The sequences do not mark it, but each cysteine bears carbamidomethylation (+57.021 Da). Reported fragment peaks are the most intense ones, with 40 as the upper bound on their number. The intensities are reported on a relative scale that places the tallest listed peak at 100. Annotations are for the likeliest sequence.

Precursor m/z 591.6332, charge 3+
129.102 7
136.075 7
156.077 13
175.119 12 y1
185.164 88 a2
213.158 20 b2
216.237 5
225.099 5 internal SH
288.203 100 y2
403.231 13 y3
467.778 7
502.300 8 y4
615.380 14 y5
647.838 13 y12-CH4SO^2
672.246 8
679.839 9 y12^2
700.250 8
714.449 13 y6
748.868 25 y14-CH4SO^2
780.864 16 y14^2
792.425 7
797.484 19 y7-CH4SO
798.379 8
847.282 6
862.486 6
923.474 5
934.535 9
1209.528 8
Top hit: LVSDGTDSHM[Oxidation]VLVDLR [99%]
Molecular formula: C74H125N21O27S
Mass error: +0.2 ppm
Explained intensity: 78%
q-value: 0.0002
From protein: Serine hydroxymethyltransferase (ASPBRDRAFT_43425, A0A1L9UK25)
Species: Aspergillus brasiliensis
Order taken from the database: L1-V2, S3-D4, G5-M10

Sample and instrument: The sample derives from Aspergillus brasiliensis CBS 101740. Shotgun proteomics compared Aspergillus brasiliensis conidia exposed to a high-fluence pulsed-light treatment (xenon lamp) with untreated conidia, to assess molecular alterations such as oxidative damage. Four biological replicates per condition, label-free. The sample: strain: CBS 101740; material: conidia; treatment: pulsed light; dose: 1.24 J/cm2. Digestion enzyme: trypsin. Instrument = Q Exactive HF.